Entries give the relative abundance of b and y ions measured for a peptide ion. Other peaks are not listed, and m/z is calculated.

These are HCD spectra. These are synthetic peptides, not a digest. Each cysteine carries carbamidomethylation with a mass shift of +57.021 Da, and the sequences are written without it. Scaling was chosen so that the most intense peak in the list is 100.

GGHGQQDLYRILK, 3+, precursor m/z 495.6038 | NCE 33
115.050  2 = b2
147.113  47 = y1
187.144  1 = y3++
219.098  4 = b5++
252.109  44 = b3
260.197  12 = y2
283.128  1 = b6++
309.131  15 = b4
340.641  13 = b7++
346.726  5 = y5++
373.281  3 = y3
397.183  1 = b8++
403.268  28 = y6++
437.189  22 = b5
460.782  2 = y7++
524.811  5 = y8++
529.382  17 = y4
556.765  100 = b10++
565.248  8 = b6
588.840  2 = y9++
613.307  42 = b11++
617.351  41 = y10++
669.849  14 = b12++
680.275  39 = b7
685.881  5 = y11++
692.445  68 = y5
793.359  6 = b8
805.529  25 = y6
920.556  21 = y7
956.422  2 = b9
1048.615  8 = y8
1112.523  2 = b10

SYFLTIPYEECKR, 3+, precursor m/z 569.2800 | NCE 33
175.119  7 = y1
232.126  1 = y3++
251.103  34 = b2
303.214  1 = y2
361.169  1 = y5++
398.171  10 = b3
442.700  4 = y6++
463.245  3 = y3
491.227  100 = y7++
511.255  1 = b4
547.769  12 = y8++
592.287  7 = y4
598.292  5 = y9++
654.834  5 = y10++
721.330  12 = y5
728.369  4 = y11++
884.393  12 = y6
981.446  99 = y7
1094.530  5 = y8
1195.578  8 = y9

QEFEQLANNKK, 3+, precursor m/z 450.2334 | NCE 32
147.113  12 = y1
195.129  1 = y3++
252.150  5 = y4++
258.108  21 = b2
275.208  14 = y2
287.669  16 = y5++
344.211  12 = y6++
389.251  16 = y3
405.177  26 = b3
408.240  6 = y7++
472.762  9 = y8++
503.294  48 = y4
534.219  13 = b4
546.296  14 = y9++
574.331  100 = y5
601.794  5 = b10++
610.817  1 = y10++
662.278  7 = b5
687.415  42 = y6
815.473  12 = y7
944.516  4 = y8

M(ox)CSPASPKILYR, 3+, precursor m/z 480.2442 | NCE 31
175.119  29 = y1
282.679  2 = y4++
308.073  16 = b2
338.182  17 = y2
346.726  7 = y5++
395.105  7 = b3
395.253  38 = y6++
438.769  29 = y7++
451.266  38 = y3
474.287  11 = y8++
522.814  100 = y9++
563.195  3 = b5
564.350  55 = y4
566.330  63 = y10++
646.345  20 = y11++
650.227  2 = b6
692.445  15 = y5
789.498  36 = y6
876.530  18 = y7
947.567  11 = y8
1044.620  7 = y9

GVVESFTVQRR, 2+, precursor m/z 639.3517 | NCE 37
157.097  80 = b2
175.119  100 = y1
256.166  58 = b3
330.201  5 = y5++
331.220  6 = y2
385.208  10 = b4
403.735  10 = y6++
447.251  84 = y7++
459.279  7 = y3
472.240  6 = b5
511.773  26 = y8++
552.296  4 = b10++
558.347  10 = y4
561.307  65 = y9++
610.841  8 = y10++
619.309  2 = b6
659.395  18 = y5
806.463  13 = y6
893.495  31 = y7
947.483  10 = b9
1022.538  29 = y8
1103.584  18 = b10
1121.606  44 = y9

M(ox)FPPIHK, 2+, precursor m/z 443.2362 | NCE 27
147.113  100 = y1
284.172  54 = y2
370.183  34 = b6++
392.164  38 = b3
494.309  49 = y4
602.301  55 = b5
739.360  41 = b6

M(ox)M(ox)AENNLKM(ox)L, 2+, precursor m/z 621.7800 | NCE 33
279.137  100 = y2
295.078  70 = b2
366.115  19 = b3
407.232  68 = y3
495.158  25 = b4
520.316  14 = y4
609.201  17 = b5
634.359  9 = y5
723.244  32 = b6
748.402  18 = y6
836.328  37 = b7
877.445  28 = y7
948.482  46 = y8
964.423  10 = b8
1095.517  8 = y9